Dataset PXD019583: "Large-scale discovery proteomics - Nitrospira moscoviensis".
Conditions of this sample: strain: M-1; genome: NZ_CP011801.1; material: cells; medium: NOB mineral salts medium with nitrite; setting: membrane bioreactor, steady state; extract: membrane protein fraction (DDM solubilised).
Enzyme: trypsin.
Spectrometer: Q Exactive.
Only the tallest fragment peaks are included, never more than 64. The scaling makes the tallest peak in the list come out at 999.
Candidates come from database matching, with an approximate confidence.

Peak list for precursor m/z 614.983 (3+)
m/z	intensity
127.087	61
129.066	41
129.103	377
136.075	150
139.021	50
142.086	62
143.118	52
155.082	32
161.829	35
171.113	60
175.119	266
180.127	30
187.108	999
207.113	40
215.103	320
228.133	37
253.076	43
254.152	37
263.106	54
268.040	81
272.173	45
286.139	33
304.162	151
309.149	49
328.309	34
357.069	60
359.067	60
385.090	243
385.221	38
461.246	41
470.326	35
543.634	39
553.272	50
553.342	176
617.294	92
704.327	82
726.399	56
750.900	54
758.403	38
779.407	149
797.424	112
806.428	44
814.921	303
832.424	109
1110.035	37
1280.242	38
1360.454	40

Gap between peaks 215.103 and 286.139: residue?
Observed 71.036, residue mass 71.037, matched to alanine (A).

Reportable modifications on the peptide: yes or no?
None to report.

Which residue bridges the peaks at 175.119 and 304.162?
Difference 129.043, in line with glutamate (E) (residue mass 129.043).

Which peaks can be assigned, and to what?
{"a2": 187.108, "b2": 215.103, "y16^2+": 814.921, "y1": 175.119, "y2": 304.162, "y15^2+": 779.407, "y7": 832.424, "y5": 617.294, "y6": 704.327, "int VA": 171.113, "b8": 726.399, "y14^2+": 750.900, "int VA-CO": 143.118, "y5^2+": 309.149, "int AG": 129.066, "int VAG": 228.133, "b3": 286.139}

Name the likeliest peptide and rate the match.
1) DVAGGGLRGLDKSPSEER 99%

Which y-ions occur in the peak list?
y1, y2, y5, y6, y7, y14, y15 and y16.